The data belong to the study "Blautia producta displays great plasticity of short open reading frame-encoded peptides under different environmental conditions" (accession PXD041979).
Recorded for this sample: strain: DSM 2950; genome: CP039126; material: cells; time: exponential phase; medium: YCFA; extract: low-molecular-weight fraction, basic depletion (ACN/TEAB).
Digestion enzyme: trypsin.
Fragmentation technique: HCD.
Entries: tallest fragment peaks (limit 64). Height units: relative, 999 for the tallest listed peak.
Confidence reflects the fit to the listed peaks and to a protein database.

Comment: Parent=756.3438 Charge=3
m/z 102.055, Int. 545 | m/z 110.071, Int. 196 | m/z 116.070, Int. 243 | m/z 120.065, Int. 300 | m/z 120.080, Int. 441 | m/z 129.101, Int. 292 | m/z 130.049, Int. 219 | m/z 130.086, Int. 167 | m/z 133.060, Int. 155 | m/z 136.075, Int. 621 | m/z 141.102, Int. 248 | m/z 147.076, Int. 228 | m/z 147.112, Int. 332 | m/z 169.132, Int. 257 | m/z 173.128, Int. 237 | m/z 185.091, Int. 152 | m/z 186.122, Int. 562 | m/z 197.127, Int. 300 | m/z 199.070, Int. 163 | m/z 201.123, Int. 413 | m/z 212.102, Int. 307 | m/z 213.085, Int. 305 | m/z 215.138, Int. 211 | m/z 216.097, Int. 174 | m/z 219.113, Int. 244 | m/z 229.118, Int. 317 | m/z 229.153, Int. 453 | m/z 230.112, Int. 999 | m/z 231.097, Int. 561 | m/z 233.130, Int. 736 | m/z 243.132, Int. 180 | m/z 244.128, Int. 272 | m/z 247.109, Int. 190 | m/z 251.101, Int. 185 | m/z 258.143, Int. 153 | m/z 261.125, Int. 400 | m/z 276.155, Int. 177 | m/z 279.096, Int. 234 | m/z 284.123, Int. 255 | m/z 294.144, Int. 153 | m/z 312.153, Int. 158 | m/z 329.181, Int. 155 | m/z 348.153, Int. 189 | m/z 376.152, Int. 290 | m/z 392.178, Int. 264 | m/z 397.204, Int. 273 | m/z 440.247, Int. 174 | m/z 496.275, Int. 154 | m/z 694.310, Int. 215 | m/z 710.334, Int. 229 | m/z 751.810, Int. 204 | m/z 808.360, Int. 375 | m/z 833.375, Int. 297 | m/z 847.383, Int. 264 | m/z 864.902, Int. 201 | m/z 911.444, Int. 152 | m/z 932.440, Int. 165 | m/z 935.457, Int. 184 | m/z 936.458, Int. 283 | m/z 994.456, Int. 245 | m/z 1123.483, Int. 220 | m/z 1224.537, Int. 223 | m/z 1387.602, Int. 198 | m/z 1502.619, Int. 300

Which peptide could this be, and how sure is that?
1) M(ox)LDYLLDYTEFHFSAEEK (99%)

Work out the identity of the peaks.
230.112	y4-17^2
233.130	a2
136.075	imm Y
102.055	imm E
120.080	imm F
261.125	b2
808.360	y13^2
147.112	y1
197.127	b2-64
1502.619	y12
129.101	y1-18
376.152	b3
847.383	y7
392.178	internal LDY
994.456	y8
710.334	y6
1224.537	y10
1123.483	y9
694.310	y11^2
751.810	y12^2
864.902	y14^2
1387.602	y11
110.071	imm H
348.153	a3
276.155	y2
130.086	y1-17
312.153	b3-64
258.143	y2-18

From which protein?
Hemerythrin family protein (GXM18_00010, A0ABX6J1R2), residues 46 to 63.

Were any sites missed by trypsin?
Missed cleavages: none.

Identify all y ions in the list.
y1, y2, y6, y7, y8, y9, y10, y11, y12, y13 and y14.